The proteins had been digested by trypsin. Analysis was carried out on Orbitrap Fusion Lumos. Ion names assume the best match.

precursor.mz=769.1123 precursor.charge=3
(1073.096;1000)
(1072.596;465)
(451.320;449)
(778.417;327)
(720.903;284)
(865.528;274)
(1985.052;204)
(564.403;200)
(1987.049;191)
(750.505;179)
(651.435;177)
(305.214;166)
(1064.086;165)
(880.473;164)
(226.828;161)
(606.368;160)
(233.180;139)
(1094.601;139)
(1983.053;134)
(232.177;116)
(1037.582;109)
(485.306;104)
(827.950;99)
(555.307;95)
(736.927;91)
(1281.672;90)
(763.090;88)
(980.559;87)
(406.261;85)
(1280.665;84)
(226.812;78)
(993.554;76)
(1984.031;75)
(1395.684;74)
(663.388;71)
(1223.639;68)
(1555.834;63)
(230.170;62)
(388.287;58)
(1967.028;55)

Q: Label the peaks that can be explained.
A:
y1 +K[TMTpro]: 451.320
y2 +L: 564.403
y3 +S: 651.435
y4 +V: 750.505
y5 +D: 865.528
y6 +N[Deamidated]: 980.559
y7 +G: 1037.582
y8 +G: 1094.601
y9 +E: 1223.639
b1 +[TMTpro]-T: 406.261
b3²⁺ +MK[TMTpro]: 485.306
b5²⁺ +LE: 606.368
b7²⁺ +GG: 663.388
b8²⁺ +N[Deamidated]: 720.903
b9 +D: 1555.834
b9²⁺: 778.417
b10²⁺ +V: 827.950
intact tag: 305.214

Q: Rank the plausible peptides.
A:
1) [TMTpro]-TMK[TMTpro]LEGGN[Deamidated]DVSLK[TMTpro], very strong, 99%

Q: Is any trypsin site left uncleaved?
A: Total missed: 1 (after K3).

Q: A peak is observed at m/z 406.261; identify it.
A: m/z 406.261 is due to b1, that is, the first residue (T), charge 1+.

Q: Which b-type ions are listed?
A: b1, b3, b5, b7, b8, b9 and b10.

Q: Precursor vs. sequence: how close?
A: Against the calculated m/z of 769.1133, the error is -1.3 ppm.